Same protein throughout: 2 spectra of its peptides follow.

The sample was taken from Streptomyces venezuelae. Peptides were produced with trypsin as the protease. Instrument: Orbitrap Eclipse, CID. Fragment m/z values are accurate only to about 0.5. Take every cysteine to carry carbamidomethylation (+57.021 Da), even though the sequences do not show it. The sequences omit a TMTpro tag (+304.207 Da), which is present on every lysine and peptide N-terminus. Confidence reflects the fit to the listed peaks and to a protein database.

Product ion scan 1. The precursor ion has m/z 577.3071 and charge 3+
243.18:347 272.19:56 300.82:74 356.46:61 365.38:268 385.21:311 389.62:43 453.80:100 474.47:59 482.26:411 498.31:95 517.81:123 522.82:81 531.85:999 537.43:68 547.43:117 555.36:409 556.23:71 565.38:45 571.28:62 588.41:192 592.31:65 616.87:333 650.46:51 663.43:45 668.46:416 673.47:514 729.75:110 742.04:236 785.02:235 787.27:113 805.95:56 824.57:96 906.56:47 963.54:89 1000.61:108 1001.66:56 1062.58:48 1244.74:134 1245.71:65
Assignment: TGEADQGVIGLHQT, almost certain
Peak identities:
531.85,b8++
673.47,b11++
668.46,y6
482.26,b7++
555.36,y5
616.87,b10++
385.21,y3
742.04,b12++
588.41,b9++
453.80,b6++
824.57,y8
498.31,y4
963.54,b7
522.82,b8-H2O++
556.23,y5 isotope
537.43,y5-H2O
592.31,b3
805.95,b13++
650.46,y6-H2O
1062.58,b8
906.56,b6
663.43,b4

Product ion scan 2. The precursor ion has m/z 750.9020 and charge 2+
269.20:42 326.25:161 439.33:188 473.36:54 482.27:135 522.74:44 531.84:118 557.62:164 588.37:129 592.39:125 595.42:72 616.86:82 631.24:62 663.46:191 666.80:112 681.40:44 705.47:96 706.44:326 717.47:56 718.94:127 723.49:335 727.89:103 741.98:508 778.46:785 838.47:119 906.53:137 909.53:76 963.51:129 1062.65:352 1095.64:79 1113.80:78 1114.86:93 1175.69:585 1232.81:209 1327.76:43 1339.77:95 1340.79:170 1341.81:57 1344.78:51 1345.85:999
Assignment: TGEADQGVIGLH, almost certain
Peak identities:
1345.85,b11
778.46,b5
1175.69,b9
741.98,p-H2O++
1062.65,b8
723.49,y7
706.44,y7-NH3
1232.81,b10
663.46,b4
439.33,y4
326.25,y3
906.53,b6
963.51,b7
592.39,b3
838.47,y8
705.47,y7-H2O
1095.64,y11
909.53,y9
595.42,y6
1327.76,b11-H2O
269.20,y2

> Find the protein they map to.
Crp/Fnr family transcriptional regulator (DEJ46_12835, A0A5P2ASQ0).

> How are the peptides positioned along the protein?
TGEADQGVIGLH (404-415), TGEADQGVIGLHQT (404-417).

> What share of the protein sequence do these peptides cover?
They cover 3% of the protein, 14 of its 470 residues.